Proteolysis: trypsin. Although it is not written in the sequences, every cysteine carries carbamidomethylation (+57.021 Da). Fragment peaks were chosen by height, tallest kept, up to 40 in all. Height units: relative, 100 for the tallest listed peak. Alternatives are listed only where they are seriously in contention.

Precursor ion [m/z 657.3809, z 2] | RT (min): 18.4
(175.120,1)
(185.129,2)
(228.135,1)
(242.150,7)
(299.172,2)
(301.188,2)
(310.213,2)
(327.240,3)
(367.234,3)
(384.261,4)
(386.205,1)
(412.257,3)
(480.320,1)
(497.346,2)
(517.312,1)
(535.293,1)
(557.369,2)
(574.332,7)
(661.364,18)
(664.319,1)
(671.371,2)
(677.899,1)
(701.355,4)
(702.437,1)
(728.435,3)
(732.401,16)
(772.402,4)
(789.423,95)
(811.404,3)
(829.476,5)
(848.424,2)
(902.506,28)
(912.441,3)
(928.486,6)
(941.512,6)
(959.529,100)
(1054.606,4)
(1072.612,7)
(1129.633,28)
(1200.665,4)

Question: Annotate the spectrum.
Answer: 175.120 (y1 +R), 517.312 (y4 +LQT), 574.332 (y5 +G), 661.364 (y6 +S), 732.401 (y7 +A), 789.423 (y8 +G), 902.506 (y9 +L), 959.529 (y10 +G), 1072.612 (y11 +L), 1129.633 (y12 +G), 1200.665 (y13 +A), 185.129 (b2 +LA), 242.150 (b3 +G), 412.257 (b5 +LG), 772.402 (y8-NH3), 941.512 (y10-H2O), 1054.606 (y11-H2O), 384.261 (a5), 228.135 (internal GLG), 299.172 (internal GLQ), 386.205 (internal SGLQ)

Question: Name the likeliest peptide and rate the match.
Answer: LAGLGLGASGLQTR
Confidence: 99%

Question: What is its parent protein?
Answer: Uncharacterized protein (BN1205_031710, B9QND3, Toxoplasma gondii), residues 1001 to 1014.

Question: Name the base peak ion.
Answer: m/z 959.529 is due to y10, that is, the last 10 residues (GLGASGLQTR), charge 1+.

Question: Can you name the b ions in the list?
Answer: b2, b3 and b5.